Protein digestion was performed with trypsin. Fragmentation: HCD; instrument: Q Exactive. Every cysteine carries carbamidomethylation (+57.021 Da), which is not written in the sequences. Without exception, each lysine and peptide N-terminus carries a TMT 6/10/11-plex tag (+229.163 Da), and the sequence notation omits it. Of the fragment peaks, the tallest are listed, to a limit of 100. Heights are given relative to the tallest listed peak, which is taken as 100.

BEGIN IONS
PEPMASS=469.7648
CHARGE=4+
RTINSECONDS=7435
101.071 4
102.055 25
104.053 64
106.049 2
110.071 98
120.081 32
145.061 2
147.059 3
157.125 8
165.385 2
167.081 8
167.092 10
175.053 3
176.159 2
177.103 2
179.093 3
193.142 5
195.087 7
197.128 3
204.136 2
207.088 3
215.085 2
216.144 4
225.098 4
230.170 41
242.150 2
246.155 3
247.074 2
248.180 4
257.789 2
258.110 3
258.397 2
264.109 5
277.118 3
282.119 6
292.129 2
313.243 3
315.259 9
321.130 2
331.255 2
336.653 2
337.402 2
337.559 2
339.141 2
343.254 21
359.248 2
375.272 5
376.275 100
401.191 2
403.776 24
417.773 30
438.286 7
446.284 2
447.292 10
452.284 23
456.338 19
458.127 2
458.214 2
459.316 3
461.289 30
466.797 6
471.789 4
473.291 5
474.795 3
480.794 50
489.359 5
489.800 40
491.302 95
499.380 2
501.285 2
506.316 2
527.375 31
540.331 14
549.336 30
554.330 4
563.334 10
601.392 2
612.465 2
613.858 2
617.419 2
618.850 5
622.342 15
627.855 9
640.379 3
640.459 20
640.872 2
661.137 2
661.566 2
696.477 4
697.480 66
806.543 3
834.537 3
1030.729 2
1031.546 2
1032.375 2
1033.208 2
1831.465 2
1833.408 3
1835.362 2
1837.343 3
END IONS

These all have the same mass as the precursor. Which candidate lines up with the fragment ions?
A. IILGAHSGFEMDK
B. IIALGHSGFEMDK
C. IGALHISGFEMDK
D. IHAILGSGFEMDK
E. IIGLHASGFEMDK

B, namely IIALGHSGFEMDK. b and y ions matched to peaks: 13 for A, 15 for B, 11 for C, 11 for D and 12 for E.

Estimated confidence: 99%
Matched peaks: 102.055: Imm-E | 104.053: Imm-M | 110.071: Imm-H | 120.081: Imm-F | 145.061: int. SG | 167.092: int. GH-CO | 195.087: int. GH | 207.088: int. HS-H2O | 225.098: int. HS | 230.170: whole tag | 242.150: int. ALG | 246.155: y2^2+ | 247.074: int. MD | 264.109: int. GHS-H2O | 277.118: int. FE | 282.119: int. GHS | 292.129: int. SGF | 315.259: a1 | 339.141: int. GHSG | 343.254: b1 | 359.248: y1-NH3 | 376.275: y1 | 417.773: b6^2+ | 452.284: b7-H2O^2+ | 456.338: b2 | 461.289: b7^2+ | 473.291: y2-H2O | 480.794: b8-H2O^2+ | 489.800: b8^2+ | 491.302: y2 | 499.380: a3 | 527.375: b3 | 554.330: b9-H2O^2+ | 563.334: b9^2+ | 612.465: a4 | 618.850: b10-H2O^2+ | 622.342: y3 | 627.855: b10^2+ | 640.459: b4 | 697.480: b5 | 806.543: a6 | 834.537: b6